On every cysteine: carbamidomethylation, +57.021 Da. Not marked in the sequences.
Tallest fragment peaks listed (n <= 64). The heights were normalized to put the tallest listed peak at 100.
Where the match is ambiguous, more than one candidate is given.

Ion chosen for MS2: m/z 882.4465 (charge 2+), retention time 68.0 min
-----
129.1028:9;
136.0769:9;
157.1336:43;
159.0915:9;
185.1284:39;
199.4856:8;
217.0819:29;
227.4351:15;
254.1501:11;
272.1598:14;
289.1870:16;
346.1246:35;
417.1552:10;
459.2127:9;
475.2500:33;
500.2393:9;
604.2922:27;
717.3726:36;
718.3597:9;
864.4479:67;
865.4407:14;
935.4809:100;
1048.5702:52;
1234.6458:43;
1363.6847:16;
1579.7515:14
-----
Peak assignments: 289.1870: y3 +AAK; 475.2500: y5 +GE; 604.2922: y6 +E; 717.3726: y7 +L; 864.4479: y8 +F; 935.4809: y9 +A; 1048.5702: y10 +L; 1234.6458: y11 +W; 1363.6847: y12 +E; 1579.7515: y14 +SE; 185.1284: b2 +AL; 272.1598: b3 +S; 129.1028: y1-18; 254.1501: b3-18; 157.1336: a2; 217.0819: int. SE; 346.1246: int. SEE; 159.0915: imm W
Proposed peptides:
* ALSEEWLAFLEGEAAK (near certain)
Formula: C81H122N18O26; Mass error: +0.4 ppm; Matched intensity: 88%; Bonds covered: 11 of 15; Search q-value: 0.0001; From protein: Tetratricopeptide repeat protein (MXAN_6891, Q1CX67); Position in protein: 300-315; Taxon: Myxococcus xanthus; Precursor neutral mass: 1762.878 Da; Order taken from the database: A1-L2, G12-E13, A14-K16

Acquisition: This sample is of Myxococcus xanthus DK 1622 origin. Recorded for this sample: strain: DK1622 derivative. The protease used was trypsin. For these measurements the instrument was Q Exactive.